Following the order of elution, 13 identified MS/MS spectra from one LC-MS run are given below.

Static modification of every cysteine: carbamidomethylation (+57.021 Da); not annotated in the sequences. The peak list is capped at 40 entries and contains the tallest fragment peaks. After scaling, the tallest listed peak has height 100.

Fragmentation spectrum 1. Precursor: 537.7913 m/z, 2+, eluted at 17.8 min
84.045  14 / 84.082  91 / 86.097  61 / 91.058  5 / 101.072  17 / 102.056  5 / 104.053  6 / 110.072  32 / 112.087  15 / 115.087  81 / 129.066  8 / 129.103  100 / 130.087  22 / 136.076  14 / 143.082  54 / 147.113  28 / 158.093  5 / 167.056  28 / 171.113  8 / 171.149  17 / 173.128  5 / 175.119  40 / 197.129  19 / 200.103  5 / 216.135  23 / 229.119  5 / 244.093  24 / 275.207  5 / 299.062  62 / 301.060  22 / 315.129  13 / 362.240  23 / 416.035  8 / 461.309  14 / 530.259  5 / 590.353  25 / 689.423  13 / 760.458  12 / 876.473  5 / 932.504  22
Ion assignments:
147.11  y1+ +K
275.21  y2+ +K
362.24  y3+ +S
461.31  y4+ +V
590.35  y5+ +E
689.42  y6+ +V
760.46  y7+ +A
932.50  y9+ +GD
143.08  b2+ +AA
200.10  b3+ +G
315.13  b4+ +D
129.10  y1-H2O+
130.09  y1-NH3+
115.09  a2+
244.09  internal AGD
84.05  E-H2O immonium
84.08  K-NH3 immonium
102.06  E immonium
Interpretation: AAGDAVEVSKK
Chance of being right: 99%
Other possibilities: none close

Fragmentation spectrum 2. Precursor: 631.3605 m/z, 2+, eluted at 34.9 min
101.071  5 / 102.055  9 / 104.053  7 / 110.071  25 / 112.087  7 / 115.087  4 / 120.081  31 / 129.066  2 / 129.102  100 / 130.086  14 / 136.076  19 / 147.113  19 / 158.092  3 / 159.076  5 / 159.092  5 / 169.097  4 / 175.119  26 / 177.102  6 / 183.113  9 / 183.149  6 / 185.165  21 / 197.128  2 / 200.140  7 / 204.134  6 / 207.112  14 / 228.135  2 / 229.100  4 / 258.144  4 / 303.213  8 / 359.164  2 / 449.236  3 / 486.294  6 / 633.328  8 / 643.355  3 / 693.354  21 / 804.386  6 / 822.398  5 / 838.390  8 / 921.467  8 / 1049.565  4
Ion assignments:
147.11  y1+ +K
449.24  y4+ +NST
693.35  y6+ +PF
822.40  y7+ +E
921.47  y8+ +V
1049.57  y9+ +K
129.10  y1-H2O+
130.09  y1-NH3+
804.39  y7-H2O+
185.17  a2+
102.06  E immonium
120.08  F immonium
Interpretation: VIKVEPFNSTK
Chance of being right: 99%
Other possibilities: none close

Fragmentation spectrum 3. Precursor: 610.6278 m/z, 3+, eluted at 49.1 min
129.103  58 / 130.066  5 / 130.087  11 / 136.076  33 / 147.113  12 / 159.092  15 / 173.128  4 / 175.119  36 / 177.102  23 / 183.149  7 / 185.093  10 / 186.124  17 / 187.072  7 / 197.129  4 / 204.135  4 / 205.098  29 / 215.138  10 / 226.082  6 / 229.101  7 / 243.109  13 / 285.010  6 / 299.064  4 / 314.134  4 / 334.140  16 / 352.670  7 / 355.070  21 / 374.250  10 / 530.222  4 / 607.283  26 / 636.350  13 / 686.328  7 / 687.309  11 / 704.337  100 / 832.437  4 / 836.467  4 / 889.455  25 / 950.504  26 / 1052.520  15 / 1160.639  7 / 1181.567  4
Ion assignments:
175.12  y1+ +R
607.28  y5+
704.34  y6+ +P
352.67  y6++
832.44  y7+ +K
889.46  y8+ +G
1052.52  y9+ +Y
1181.57  y10+ +E
205.10  b2+ +FG
334.14  b3+ +E
686.33  y6-H2O+
687.31  y6-NH3+
177.10  a2+
186.12  internal GK
187.07  internal GE
197.13  internal LT-H2O
215.14  internal LT
530.22  internal PPGYD
136.08  Y immonium
Interpretation: FGELTTEYGKPPGYDR
Chance of being right: 99%
Other possibilities: none close

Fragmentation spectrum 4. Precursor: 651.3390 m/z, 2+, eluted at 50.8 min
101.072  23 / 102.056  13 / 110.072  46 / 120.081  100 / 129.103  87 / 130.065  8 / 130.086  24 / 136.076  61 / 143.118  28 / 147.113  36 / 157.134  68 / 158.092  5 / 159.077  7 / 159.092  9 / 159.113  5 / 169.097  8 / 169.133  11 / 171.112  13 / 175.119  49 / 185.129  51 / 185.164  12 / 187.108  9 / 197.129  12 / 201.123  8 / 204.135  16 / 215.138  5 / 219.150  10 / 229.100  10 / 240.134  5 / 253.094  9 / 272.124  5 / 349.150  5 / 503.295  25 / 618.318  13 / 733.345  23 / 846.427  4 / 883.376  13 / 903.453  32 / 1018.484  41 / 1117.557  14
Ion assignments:
175.12  y1+ +R
503.30  y4+ +SQI
618.32  y5+ +D
733.35  y6+ +D
846.43  y7+ +L
903.45  y8+ +G
1018.48  y9+ +D
1117.56  y10+ +V
185.13  b2+ +AL
158.09  y1-NH3+
157.13  a2+
272.12  internal VDG
101.07  Q immonium
Interpretation: ALVDGLDDSQIR
Chance of being right: 99%
Other possibilities: none close

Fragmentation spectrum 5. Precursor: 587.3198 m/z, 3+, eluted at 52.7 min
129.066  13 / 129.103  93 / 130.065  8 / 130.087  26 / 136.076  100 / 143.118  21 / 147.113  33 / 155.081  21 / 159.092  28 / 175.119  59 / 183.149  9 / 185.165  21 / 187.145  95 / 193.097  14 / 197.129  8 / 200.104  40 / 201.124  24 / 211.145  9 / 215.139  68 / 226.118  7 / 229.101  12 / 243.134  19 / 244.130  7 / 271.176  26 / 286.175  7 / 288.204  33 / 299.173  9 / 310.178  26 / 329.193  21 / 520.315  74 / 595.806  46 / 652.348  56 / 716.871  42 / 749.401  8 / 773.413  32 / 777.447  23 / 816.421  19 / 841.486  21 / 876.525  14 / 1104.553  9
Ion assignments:
175.12  y1+ +R
329.19  y3+ +PG
595.81  y11++
652.35  y12++ +L
716.87  y13++ +E
773.41  y14++ +I
215.14  b2+ +TL
816.42  y7-NH3+
197.13  b2-H2O+
187.15  a2+
155.08  internal PG
243.13  internal IE
136.08  Y immonium
Interpretation: TLIELGSNVNAYRPGR
Chance of being right: 90%
Other possibilities: none close
Further peaks fit a co-eluting peptide: AGAVVSGIPLYK (2+, m/z 587.84): b2+ 129.07, y1+ 147.11, b3+ 200.10, b4+ 299.17, y2+ 310.18, y4+ 520.32, y7+ 777.45, y8+ 876.53

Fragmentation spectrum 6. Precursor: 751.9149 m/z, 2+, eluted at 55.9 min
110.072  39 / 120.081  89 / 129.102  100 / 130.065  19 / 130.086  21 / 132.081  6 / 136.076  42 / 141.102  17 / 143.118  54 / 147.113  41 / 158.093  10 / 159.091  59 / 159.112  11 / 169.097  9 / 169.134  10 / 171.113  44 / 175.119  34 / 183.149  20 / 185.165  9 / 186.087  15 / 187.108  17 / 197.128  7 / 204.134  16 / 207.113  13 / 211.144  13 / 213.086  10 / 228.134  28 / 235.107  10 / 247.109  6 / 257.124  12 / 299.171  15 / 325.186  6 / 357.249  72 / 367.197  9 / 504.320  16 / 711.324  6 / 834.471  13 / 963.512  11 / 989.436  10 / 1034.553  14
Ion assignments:
147.11  y1+ +K
357.25  y3+ +PL
504.32  y4+ +F
834.47  y8+
963.51  y9+ +E
1034.55  y10+ +A
171.11  b2+ +AV
129.10  y1-H2O+
130.09  y1-NH3+
143.12  a2+
257.12  internal NAA
299.17  internal INA
120.08  F immonium
Interpretation: AVINAAETGATFPLK
Chance of being right: 99%
Other possibilities: none close

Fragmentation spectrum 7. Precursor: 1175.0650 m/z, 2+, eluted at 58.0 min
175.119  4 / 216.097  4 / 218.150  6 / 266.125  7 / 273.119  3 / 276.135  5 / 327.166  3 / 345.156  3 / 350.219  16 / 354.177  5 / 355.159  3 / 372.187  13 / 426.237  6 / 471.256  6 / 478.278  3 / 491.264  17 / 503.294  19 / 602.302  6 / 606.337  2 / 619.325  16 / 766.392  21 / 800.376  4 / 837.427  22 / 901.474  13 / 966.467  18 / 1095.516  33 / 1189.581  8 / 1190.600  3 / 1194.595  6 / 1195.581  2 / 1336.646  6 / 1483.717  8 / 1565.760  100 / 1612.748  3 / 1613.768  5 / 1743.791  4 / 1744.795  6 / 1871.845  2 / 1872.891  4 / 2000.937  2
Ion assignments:
175.12  y1+ +R
503.29  y4+ +TLN
901.47  y8+
1189.58  y11+ +SSN
1336.65  y12+ +F
1483.72  y13+ +F
1612.75  y14+ +E
1743.79  y15+ +M
1871.85  y16+ +Q
350.22  b3+ +VLH
478.28  b4+ +Q
606.34  b5+ +Q
1744.80  y15+ M+1
Interpretation: VLHQQMEFFSSNPSVDTLNR
Chance of being right: 99%
Other possibilities: none close

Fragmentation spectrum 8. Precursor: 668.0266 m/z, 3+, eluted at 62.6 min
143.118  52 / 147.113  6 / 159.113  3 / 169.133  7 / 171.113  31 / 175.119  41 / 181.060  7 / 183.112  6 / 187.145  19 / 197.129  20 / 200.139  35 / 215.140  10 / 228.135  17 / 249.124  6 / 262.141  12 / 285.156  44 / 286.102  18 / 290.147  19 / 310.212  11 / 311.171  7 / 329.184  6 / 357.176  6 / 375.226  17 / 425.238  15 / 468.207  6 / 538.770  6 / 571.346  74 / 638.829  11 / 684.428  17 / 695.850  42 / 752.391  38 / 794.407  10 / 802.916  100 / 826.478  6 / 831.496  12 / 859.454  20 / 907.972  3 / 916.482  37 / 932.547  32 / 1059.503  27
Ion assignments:
175.12  y1+ +R
290.15  y2+ +D
538.77  y9++
638.83  y11++ +SI
695.85  y12++ +N
752.39  y13++ +I
802.92  y14++ +T
859.45  y15++ +I
916.48  y16++ +N
171.11  b2+ +AV
285.16  b3+ +N
1059.50  y9-NH3+
794.41  y14-NH3++
907.97  y16-NH3++
143.12  a2+
187.15  internal IT-CO
197.13  internal IT-H2O
200.14  internal NI-CO
215.14  internal IT
228.14  internal NI
311.17  internal NIT-H2O
329.18  internal NIT
Interpretation: AVNITINSIGTELTREDR
Chance of being right: 99%
Other possibilities: none close

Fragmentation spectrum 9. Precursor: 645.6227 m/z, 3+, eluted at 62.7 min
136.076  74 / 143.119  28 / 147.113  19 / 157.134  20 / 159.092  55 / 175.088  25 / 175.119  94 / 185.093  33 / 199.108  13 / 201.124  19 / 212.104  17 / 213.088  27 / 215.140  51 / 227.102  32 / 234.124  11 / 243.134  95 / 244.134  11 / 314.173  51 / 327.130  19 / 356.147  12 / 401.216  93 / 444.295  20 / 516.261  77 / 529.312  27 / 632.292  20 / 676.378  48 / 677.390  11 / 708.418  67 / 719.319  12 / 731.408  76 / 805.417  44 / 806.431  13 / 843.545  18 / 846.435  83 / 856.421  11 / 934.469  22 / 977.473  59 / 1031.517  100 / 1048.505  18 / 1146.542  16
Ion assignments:
175.12  y1+ +R
401.22  y3+ +PE
529.31  y4+ +K
676.38  y5+ +F
805.42  y6+ +E
934.47  y7+ +E
1031.52  y8+ +P
516.26  y8++
1146.54  y9+ +D
213.09  b2+ +DP
327.13  b3+ +N
185.09  a2+
199.11  internal PE-CO
212.10  internal PN
227.10  internal PE
356.15  internal PEE
159.09  W immonium
Interpretation: DPNFWEDPEEFKPER
Chance of being right: 99%
Other possibilities: none close

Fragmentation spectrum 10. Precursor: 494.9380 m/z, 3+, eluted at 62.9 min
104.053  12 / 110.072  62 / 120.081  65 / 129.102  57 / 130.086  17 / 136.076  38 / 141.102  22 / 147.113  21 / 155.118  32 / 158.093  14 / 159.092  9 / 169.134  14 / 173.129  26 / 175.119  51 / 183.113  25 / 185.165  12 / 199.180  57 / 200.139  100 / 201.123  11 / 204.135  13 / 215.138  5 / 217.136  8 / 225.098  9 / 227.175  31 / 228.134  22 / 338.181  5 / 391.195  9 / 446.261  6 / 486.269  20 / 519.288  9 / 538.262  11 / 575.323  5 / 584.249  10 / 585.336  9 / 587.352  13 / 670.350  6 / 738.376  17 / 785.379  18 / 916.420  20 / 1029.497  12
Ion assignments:
147.11  y1+ +K
204.14  y2+ +G
446.26  y4+ +LE
670.35  y6+ +SH
785.38  y7+ +D
916.42  y8+ +M
1029.50  y9+ +L
228.13  b2+ +NI
129.10  y1-H2O+
130.09  y1-NH3+
200.14  a2+
338.18  internal SHL
104.05  M immonium
110.07  H immonium
Interpretation: NIILLMDSHLEGK
Chance of being right: 99%
Other possibilities: none close

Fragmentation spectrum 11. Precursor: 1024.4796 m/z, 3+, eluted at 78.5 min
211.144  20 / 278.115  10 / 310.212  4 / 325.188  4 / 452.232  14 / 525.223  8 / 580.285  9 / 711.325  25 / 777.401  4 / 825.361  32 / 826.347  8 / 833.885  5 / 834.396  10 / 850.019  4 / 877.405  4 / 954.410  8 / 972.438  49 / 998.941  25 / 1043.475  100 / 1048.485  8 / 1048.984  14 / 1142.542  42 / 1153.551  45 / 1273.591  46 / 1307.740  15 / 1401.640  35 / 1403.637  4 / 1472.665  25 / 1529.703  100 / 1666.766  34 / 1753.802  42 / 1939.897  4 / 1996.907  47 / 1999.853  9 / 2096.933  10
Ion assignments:
452.23  y4+
580.29  y5+ +Q
711.33  y6+ +M
825.36  y7+ +N
972.44  y8+ +F
1043.48  y9+ +A
1142.54  y10+ +V
1273.59  y11+ +M
1401.64  y12+ +Q
1472.67  y13+ +A
1529.70  y14+ +G
1666.77  y15+ +H
833.89  y15++
1753.80  y16+ +S
877.41  y16++
1939.90  y17+ +W
1996.91  y18+ +G
998.94  y18++
1048.49  y19++ +V
1153.55  y21++ +PL
211.14  internal PL
278.12  internal NY
310.21  internal PLV
325.19  internal NPL
1048.98  y19++ M+1
Interpretation: VTSSNYNPLVGWSHGAQMVAFNMQGYGR
Chance of being right: 99%
Other possibilities: none close

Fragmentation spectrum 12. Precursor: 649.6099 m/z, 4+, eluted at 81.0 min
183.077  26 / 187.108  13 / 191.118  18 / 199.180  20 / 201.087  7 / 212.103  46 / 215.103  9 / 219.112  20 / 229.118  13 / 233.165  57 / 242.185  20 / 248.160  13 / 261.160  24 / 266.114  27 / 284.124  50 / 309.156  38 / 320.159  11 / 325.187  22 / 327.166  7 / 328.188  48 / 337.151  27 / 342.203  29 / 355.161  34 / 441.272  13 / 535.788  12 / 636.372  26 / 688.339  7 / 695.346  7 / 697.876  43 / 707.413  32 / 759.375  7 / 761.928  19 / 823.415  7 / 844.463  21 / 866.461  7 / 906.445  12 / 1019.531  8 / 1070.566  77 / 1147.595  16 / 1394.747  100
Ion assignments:
248.16  y2+ +TK
636.37  y5+ +FLQ
707.41  y6+ +A
844.46  y7+ +H
1070.57  y9+ +PE
535.79  y9++
1394.75  y12+ +PNL
697.88  y12++
761.93  y13++ +K
201.09  b2+ +EA
183.08  b2-H2O+
284.12  b3-H2O+
355.16  b4-H2O+
187.11  internal DV-CO
191.12  internal AF-CO
212.10  internal PN
215.10  internal DV
219.11  internal AF
229.12  internal LD
233.17  internal FL-CO
242.19  internal LK
261.16  internal FL
320.16  internal TAF
325.19  internal PNL
328.19  internal LDV
342.20  internal LLD
441.27  internal LLDV
688.34  internal PNLPEH
Interpretation: EATAFLLDVLKPNLPEHAFLQTK
Chance of being right: 90%
Other possibilities: none close

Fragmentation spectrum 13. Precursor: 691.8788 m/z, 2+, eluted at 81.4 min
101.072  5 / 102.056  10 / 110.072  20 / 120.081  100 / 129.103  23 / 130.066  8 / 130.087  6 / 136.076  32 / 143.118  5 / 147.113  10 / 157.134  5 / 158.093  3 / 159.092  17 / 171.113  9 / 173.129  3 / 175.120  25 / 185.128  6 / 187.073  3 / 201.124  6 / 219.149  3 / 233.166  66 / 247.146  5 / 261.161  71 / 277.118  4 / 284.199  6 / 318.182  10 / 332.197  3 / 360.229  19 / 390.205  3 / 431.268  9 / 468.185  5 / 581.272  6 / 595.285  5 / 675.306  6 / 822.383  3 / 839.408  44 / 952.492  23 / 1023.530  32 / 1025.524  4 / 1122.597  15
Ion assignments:
175.12  y1+ +R
595.29  y5+
839.41  y7+ +FP
952.49  y8+ +I
1023.53  y9+ +A
1122.60  y10+ +V
261.16  b2+ +LF
360.23  b3+ +V
431.27  b4+ +A
158.09  y1-NH3+
675.31  y6-NH3+
822.38  y7-NH3+
233.17  a2+
143.12  internal VA-CO
157.13  internal AI-CO
171.11  internal VA
185.13  internal AI
187.07  internal GE
219.15  internal FV-CO
247.15  internal FV
284.20  internal VAI
318.18  internal FVA
332.20  internal AIF
102.06  E immonium
120.08  F immonium
Interpretation: LFVAIFPSFGER
Chance of being right: 99%
Other possibilities: none close

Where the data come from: The sample was sourced from Arabidopsis thaliana. Conditions of this sample: strain: Col-0; material: roots; treatment: naphthyl acetic acid; dose: 5 µM; time: 3 days after treatment (17 days growth); medium: 0.3x Murashige and Skoog, 1% sucrose, liquid; extract: anti-GFP co-immunoprecipitation of crosslinked microsomes. The digesting enzyme was trypsin. Mass spectrometer: Q Exactive.